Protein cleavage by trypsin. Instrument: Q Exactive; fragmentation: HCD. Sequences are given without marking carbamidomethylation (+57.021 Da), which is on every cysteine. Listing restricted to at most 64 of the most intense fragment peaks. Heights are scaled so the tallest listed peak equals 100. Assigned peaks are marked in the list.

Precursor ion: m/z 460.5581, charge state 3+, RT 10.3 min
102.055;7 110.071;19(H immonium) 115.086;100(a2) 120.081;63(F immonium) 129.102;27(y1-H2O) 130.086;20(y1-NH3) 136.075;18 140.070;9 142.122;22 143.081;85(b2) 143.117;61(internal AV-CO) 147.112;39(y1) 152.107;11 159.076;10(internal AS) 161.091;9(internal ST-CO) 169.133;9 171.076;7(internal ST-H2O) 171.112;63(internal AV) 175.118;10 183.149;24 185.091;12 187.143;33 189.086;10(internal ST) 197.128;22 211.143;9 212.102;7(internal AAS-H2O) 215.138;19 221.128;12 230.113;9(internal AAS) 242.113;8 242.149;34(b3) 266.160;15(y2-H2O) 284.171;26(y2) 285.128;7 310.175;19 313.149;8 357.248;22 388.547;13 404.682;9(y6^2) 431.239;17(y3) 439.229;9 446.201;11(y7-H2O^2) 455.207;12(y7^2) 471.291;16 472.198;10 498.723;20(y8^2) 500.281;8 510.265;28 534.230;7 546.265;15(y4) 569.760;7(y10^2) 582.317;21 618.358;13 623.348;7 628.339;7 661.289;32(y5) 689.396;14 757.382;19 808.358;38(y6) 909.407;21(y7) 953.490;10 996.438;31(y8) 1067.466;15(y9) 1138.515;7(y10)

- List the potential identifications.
  AAVAASTFDN[+0.9840]FHK
Estimated probability: 99%

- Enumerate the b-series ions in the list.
  b2 and b3.

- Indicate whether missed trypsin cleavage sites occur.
  It has none.